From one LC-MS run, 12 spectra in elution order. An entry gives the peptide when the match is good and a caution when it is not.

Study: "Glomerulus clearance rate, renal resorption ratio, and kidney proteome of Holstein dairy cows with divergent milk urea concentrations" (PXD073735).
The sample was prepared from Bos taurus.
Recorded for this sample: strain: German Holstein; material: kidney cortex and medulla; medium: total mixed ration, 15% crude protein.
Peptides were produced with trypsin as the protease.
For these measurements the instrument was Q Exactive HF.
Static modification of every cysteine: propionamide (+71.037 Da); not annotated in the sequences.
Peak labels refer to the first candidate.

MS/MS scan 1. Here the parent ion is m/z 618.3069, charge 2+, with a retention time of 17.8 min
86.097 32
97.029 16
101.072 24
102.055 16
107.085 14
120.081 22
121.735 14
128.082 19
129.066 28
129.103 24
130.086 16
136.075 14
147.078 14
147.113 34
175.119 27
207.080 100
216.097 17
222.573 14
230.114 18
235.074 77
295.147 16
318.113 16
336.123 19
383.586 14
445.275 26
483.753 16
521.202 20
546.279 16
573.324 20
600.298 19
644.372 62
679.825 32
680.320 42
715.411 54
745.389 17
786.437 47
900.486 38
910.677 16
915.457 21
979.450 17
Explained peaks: 147.113 -> y1; 445.275 -> y4; 644.372 -> y6; 715.411 -> y7; 786.437 -> y8; 900.486 -> y9; 235.074 -> b2; 336.123 -> b3; 521.202 -> b5; 129.103 -> y1-18; 130.086 -> y1-17; 318.113 -> b3-18; 207.080 -> a2; 216.097 -> int TN; 86.097 -> L/I immonium; 101.072 -> Q immonium
Assignment: M[+31.9898]ATNAAAQNAIK, probability 0.85 / something else, probability 0.15
Molecular formula: C49H86N16O19S
Mass error: +1.3 ppm
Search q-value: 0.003
From protein: Talin 1 (TLN1, A0AAA9RW41)
Location: 916-927

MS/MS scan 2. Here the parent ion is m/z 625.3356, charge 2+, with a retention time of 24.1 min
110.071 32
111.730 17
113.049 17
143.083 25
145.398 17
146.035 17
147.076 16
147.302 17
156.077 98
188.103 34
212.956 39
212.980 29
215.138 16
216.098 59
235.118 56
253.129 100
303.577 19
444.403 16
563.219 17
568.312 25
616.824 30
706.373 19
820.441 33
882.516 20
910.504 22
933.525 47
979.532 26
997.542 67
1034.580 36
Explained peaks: 156.077 -> y1; 253.129 -> y2; 820.441 -> y7; 933.525 -> y8; 1034.580 -> y9; 568.312 -> y10^2+; 216.098 -> b2; 910.504 -> b8; 997.542 -> b9; 235.118 -> y2-18; 979.532 -> b9-18; 188.103 -> a2; 882.516 -> a8; 616.824 -> parent-17^2+; 215.138 -> int TL; 110.071 -> H immonium
Assignment: NTTLNRPLSPH, probability 0.99
Molecular formula: C53H88N18O17
Mass error: -0.7 ppm
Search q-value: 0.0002
From protein: Succinate dehydrogenase cytochrome b560 subunit, mitochondrial (SDHC, P35720)
Location: 45-55
Peptide ends: one end was not made by the enzyme

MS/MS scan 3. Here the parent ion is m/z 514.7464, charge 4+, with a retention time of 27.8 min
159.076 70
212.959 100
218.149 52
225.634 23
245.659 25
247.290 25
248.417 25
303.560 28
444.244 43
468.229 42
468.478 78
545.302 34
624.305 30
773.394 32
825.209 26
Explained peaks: 218.149 -> y2; 444.244 -> y4; 545.302 -> y5; 773.394 -> y7; 468.229 -> y18^4+; 159.076 -> a2; 468.478 -> y18^4+ M+1
Assignment: GEPGKFEAN[+0.9840]GSHAEVTPEAK, probability 0.60 / something else, probability 0.40

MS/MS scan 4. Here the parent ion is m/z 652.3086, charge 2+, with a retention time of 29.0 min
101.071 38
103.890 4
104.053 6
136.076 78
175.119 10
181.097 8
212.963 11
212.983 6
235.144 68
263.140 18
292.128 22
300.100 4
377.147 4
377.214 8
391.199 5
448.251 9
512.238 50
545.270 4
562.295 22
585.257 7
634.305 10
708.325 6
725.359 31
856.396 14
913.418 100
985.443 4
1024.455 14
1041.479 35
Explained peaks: 175.119 -> y1; 377.214 -> y3; 448.251 -> y4; 562.295 -> y5; 725.359 -> y6; 856.396 -> y7; 913.418 -> y8; 1041.479 -> y9; 263.140 -> b2; 391.199 -> b3; 545.270 -> y5-17; 708.325 -> y6-17; 1024.455 -> y9-17; 512.238 -> y9-18^2+; 235.144 -> a2; 292.128 -> int YQ; 101.071 -> Q immonium; 104.053 -> M immonium; 136.076 -> Y immonium
Assignment: VYQGMYNATTR, probability 0.99
Molecular formula: C56H86N16O18S
Mass error: -0.0 ppm
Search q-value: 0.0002
Peptide ends: one end was not made by the enzyme

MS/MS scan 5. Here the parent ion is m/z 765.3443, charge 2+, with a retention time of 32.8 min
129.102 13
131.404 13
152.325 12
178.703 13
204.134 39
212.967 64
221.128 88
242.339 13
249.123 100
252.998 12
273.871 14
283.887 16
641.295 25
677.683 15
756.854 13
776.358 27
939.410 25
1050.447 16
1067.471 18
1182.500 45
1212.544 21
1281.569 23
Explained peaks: 204.134 -> y2; 776.358 -> y7; 939.410 -> y8; 1067.471 -> y9; 1182.500 -> y10; 1281.569 -> y11; 641.295 -> y11^2+; 249.123 -> b2; 129.102 -> y1-18; 1050.447 -> y9-17; 221.128 -> a2
Assignment: TFVDQYGQ[+0.9840]RDDGK, probability 0.85 / something else, probability 0.15
Molecular formula: C65H96N18O25
Mass error: -3.5 ppm
From protein: Calbindin (CALB1, P04467)
Location: 60-72

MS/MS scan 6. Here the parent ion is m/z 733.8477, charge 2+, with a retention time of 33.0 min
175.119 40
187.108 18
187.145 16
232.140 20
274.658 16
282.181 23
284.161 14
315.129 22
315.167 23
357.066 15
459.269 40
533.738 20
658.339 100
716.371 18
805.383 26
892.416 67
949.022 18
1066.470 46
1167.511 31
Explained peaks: 175.119 -> y1; 232.140 -> y2; 459.269 -> y4; 805.383 -> y8; 892.416 -> y9; 1066.470 -> y10; 533.738 -> y10^2+; 1167.511 -> y11; 187.108 -> b2; 282.181 -> b3-18
Assignment: VSITCSGSSN[+0.9840]NIGR, probability 0.90 / VSITCSGSSNN[+0.9840]IGR, probability 0.05
Molecular formula: C57H99N19O24S
Mass error: -1.5 ppm
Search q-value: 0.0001

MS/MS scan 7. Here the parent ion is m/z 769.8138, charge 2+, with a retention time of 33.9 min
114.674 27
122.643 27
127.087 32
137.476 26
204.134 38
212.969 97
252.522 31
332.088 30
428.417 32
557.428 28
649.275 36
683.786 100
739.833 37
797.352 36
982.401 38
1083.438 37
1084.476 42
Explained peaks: 204.134 -> y2; 649.275 -> y6; 982.401 -> y9; 1083.438 -> y10; 683.786 -> y13^2+
Assignment: DGPGETDAFSN[+0.9840]NEGK, probability 0.45 / DGPGETDAFSNN[+0.9840]EGK, probability 0.40 / something else, probability 0.15
From protein: glutaminase (GLS, A0A3Q1NBH6)
Location: 112-126

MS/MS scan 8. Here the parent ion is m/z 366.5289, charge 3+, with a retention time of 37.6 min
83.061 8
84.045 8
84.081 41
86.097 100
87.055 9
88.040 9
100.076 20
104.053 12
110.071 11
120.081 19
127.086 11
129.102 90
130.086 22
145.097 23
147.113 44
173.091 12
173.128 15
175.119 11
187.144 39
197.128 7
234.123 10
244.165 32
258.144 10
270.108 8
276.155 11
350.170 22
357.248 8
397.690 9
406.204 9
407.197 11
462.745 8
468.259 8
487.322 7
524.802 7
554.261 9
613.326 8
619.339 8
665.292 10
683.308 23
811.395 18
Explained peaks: 147.113 -> y1; 276.155 -> y2; 407.197 -> y3; 554.261 -> y4; 683.308 -> y5; 811.395 -> y6; 406.204 -> y6^2+; 462.745 -> y7^2+; 173.091 -> b2; 129.102 -> y1-18; 130.086 -> y1-17; 258.144 -> y2-18; 665.292 -> y5-18; 397.690 -> y6-17^2+; 145.097 -> a2; 84.045 -> E-18 immonium; 84.081 -> K-17 immonium; 86.097 -> L/I immonium; 104.053 -> M immonium; 120.081 -> F immonium
Assignment: ATLKEFMEK picked at isotope +1, probability 0.99
Molecular formula: C49H81N11O15S
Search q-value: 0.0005
From protein: Serine hydroxymethyltransferase, cytosolic (SHMT1, Q5E9P9)
Location: 443-451

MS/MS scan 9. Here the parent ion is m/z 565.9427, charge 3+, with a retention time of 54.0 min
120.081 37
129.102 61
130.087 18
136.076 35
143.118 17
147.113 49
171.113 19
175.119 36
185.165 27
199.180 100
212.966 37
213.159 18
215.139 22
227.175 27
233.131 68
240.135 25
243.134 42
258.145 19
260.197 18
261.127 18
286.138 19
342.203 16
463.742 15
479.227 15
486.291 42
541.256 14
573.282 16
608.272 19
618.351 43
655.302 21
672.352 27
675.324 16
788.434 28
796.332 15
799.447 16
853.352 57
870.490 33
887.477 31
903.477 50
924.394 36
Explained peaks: 147.113 -> y1; 479.227 -> y4; 608.272 -> y5; 796.332 -> y7; 853.352 -> y8; 924.394 -> y9; 171.113 -> b2; 286.138 -> b3; 573.282 -> b6; 672.352 -> b7; 129.102 -> y1-18; 130.087 -> y1-17; 143.118 -> a2; 258.145 -> a3
Assignment: IGDSSIVVAGGMENMSK picked at isotope +1, probability 0.99
Molecular formula: C69H119N19O26S2
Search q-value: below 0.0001
From protein: Acetyl-CoA acetyltransferase 2 (ACAT2, Q17QI3)
Location: 108-124

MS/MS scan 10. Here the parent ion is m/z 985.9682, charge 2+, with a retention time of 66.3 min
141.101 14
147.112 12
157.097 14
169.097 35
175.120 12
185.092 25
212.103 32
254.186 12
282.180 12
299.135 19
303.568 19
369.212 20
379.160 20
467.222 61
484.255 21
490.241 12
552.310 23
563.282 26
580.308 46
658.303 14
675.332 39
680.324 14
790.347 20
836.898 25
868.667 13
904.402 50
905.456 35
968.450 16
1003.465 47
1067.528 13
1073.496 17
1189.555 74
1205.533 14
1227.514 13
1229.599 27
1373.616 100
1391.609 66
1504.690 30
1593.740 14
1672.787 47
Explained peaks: 147.112 -> y1; 675.332 -> y6; 790.347 -> y7; 904.402 -> y8; 1003.465 -> y9; 1189.555 -> y10; 1391.609 -> y11; 1504.690 -> y12; 1672.787 -> y14; 836.898 -> y14^2+; 185.092 -> b2; 299.135 -> b3; 467.222 -> b5; 580.308 -> b6; 968.450 -> b8; 1067.528 -> b9; 658.303 -> y6-17; 1373.616 -> y11-18; 379.160 -> b4-17; 563.282 -> b6-17; 157.097 -> a2; 552.310 -> a6; 141.101 -> int PA-28; 169.097 -> int PA; 212.103 -> int PN; 282.180 -> int PAL; 484.255 -> int PALW[+15.9949]
Assignment: SPNPALW[+15.9949]WVNDQGDEVK, probability 0.50 / SPNPALWW[+15.9949]VNDQGDEVK, probability 0.25 / something else, probability 0.25

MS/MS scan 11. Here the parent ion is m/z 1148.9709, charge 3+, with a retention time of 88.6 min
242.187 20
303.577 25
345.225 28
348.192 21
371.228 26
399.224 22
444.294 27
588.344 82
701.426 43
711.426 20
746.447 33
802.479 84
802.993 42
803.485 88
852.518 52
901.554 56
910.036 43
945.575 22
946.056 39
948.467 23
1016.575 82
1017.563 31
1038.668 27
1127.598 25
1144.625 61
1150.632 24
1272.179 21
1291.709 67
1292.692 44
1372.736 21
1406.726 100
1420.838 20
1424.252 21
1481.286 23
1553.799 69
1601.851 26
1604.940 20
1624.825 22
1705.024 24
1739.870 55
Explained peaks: 345.225 -> y3; 444.294 -> y4; 588.344 -> y6; 701.426 -> y7; 802.479 -> y8; 901.554 -> y9; 1016.575 -> y10; 1144.625 -> y11; 1291.709 -> y12; 1406.726 -> y13; 1553.799 -> y14; 1624.825 -> y15; 1739.870 -> y16; 242.187 -> b2; 371.228 -> b3; 1038.668 -> b9; 1420.838 -> b13; 746.447 -> b14^2+; 802.993 -> b15^2+; 852.518 -> b16^2+; 910.036 -> b17^2+; 945.575 -> b18^2+; 1127.598 -> y11-17; 1272.179 -> y24-18^2+; 399.224 -> int ALVD; 803.485 -> y8 M+1
Assignment: IKELLTAIRPDAVALVDAFDFQDVTLGSVLGR picked at isotope +2, probability 0.99
Molecular formula: C156H256N40O47
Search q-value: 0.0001
From protein: Peroxisomal acyl-coenzyme A oxidase 1 (ACOX1, Q3SZP5)
Location: 592-623

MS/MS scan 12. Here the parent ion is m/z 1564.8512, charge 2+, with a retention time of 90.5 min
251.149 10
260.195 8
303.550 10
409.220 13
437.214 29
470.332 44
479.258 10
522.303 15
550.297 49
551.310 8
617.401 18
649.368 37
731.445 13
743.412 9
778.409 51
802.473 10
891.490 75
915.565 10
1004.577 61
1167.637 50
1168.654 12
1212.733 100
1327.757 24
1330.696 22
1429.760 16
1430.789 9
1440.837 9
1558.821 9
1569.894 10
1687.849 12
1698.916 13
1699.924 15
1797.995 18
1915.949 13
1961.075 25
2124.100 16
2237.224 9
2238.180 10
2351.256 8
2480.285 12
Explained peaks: 260.195 -> y2; 470.332 -> y4; 617.401 -> y5; 731.445 -> y6; 802.473 -> y7; 915.565 -> y8; 1212.733 -> y11; 1327.757 -> y12; 1440.837 -> y13; 1569.894 -> y14; 1698.916 -> y15; 1797.995 -> y16; 1961.075 -> y17; 2124.100 -> y18; 2237.224 -> y19; 437.214 -> b4; 550.297 -> b5; 649.368 -> b6; 778.409 -> b7; 891.490 -> b8; 1004.577 -> b9; 1167.637 -> b10; 1330.696 -> b11; 1429.760 -> b12; 1558.821 -> b13; 1687.849 -> b14; 1915.949 -> b16; 409.220 -> a4; 522.303 -> a5; 251.149 -> int IH; 479.258 -> int DIHL; 1699.924 -> y15 M+1
Assignment: ADIHLVELLYYVEELDPSLLANFPLLK picked at isotope +1, probability 0.99
Molecular formula: C149H231N31O42
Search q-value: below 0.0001